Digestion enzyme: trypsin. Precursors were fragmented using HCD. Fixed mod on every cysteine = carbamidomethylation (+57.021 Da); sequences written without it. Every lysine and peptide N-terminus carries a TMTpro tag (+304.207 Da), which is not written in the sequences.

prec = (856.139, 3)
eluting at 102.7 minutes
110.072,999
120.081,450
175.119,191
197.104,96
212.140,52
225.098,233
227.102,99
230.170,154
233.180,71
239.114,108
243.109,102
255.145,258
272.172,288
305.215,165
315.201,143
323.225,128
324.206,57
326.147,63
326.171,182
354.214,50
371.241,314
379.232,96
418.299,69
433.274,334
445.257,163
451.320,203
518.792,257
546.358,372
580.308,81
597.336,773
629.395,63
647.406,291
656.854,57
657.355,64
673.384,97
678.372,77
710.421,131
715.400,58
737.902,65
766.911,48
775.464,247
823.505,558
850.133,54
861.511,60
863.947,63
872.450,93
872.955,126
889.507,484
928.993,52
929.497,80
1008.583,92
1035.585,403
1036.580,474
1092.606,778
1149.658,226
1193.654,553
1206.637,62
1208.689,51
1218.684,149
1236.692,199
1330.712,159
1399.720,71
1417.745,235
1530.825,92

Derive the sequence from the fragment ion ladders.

Precursor (3+) at m/z 856.139: neutral mass 2565.395 Da.

For the y series, read from the C-terminus and start from water plus a proton (19.018):
y1 175.119: +156.101 = R
y2 272.172: +97.053 = P
y3 371.241: +99.069 = V
y5 597.336: +226.095 = a gap that fits E + P (order open)
y6 710.421: +113.085 = L/I
y7 823.505: +113.084 = L/I
y9 1035.585: +212.080 = a gap that fits D + P (order open)
y10 1092.606: +57.021 = G
y11 1193.654: +101.048 = T
y12 1330.712: +137.058 = H
y13 1417.745: +87.033 = S
y14 1530.825: +113.080 = L/I
Last y ion to whole peptide (MH+): 1035.58 = an unassigned stretch

b ladder from the N-terminus, baseline proton = 1.007:
b1 433.274: +432.267 = Q with the terminal +304.21
b2 546.358: +113.084 = L/I
b3 647.406: +101.048 = T
b4 775.464: +128.058 = Q
b5 889.507: +114.043 = N
b6 1036.580: +147.073 = F
b7 1149.658: +113.078 = L/I
b8 1236.692: +87.034 = S

Result: QLTQNFLSHTG(212.080 Da)LL(226.095 Da)VPR, incomplete where a mass is shown. L = Leu or Ile.

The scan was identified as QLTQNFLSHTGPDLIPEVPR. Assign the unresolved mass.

212.080: PD, 212.080 by calculation
226.095: PE, 226.095 by calculation
Its calculated mass is 2565.388 Da, and the precursor gives 2565.395.

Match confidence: near certain
Fragment ions: imm(H) (110.072) | y10 (1092.606) | y5 (597.336) | y7 (823.505) | y11 (1193.654) | b5 (889.507) | b6 (1036.580) | imm(F) (120.081) | y9 (1035.585) | b2 (546.358) | b1 (433.274) | y3 (371.241) | b3 (647.406) | y2 (272.172) | y2-17 (255.145) | b4 (775.464) | y13 (1417.745) | internal SH (225.098) | b7 (1149.658) | b8 (1236.692) | y1 (175.119) | internal PDL (326.171) | tag ion (305.215) | y12 (1330.712) | b8-18 (1218.684) | y6 (710.421) | b13^2+ 13C (872.955) | internal HT (239.114) | internal QN (243.109) | internal PE (227.102) | internal SH-28 (197.104) | b13^2+ (872.450) | y14 (1530.825) | a6 (1008.583) | y5-17 (580.308) | b14^2+ 13C (929.497) | b9-18^2+ (678.372) | b10^2+ (737.902) | y12-18^2+ 13C (657.355) | b3-18 (629.395) | b13-17^2+ (863.947) | internal SHT (326.147) | a5 (861.511) | y12-18^2+ (656.854) | p-18^3+ (850.133) | b14^2+ (928.993) | a8 (1208.689) | y3-17 (354.214)